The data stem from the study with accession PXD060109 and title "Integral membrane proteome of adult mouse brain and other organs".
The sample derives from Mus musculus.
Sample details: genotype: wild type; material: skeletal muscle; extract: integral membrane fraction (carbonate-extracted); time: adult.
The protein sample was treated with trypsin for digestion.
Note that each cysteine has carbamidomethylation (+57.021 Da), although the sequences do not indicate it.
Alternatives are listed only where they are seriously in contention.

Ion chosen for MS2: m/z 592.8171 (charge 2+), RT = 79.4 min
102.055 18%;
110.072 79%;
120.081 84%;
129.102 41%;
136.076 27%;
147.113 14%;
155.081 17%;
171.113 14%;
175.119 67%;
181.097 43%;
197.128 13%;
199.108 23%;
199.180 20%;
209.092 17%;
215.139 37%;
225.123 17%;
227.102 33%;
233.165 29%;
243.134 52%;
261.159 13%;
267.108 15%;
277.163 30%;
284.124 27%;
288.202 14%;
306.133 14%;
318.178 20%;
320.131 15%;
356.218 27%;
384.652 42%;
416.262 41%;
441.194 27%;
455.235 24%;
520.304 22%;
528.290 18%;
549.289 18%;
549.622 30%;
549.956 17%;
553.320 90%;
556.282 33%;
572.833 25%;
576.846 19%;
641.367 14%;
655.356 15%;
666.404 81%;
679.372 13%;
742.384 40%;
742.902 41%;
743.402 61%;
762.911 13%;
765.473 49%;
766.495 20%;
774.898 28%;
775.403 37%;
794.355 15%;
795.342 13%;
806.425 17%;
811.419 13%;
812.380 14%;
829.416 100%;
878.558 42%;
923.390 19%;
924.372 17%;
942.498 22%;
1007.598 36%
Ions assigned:
102.055	a1
110.072	Imm-H
129.102	y1-H2O
147.113	y1
215.139	a2
225.123	b2-H2O
243.134	b2
318.178	y3
356.218	b3
455.235	y4
528.290	y10++
556.282	y5
655.356	y6
742.384	y7
829.416	y8
942.498	y9
Sequence: [Formyl]-TILSSVTHNGK (moderate, 65%); T[Formyl]ILSSVTHNGK (very low, 20%); none of these (very low, 15%)
Too few site-determining ions to place the modification firmly.
Observed mass: 1183.620 Da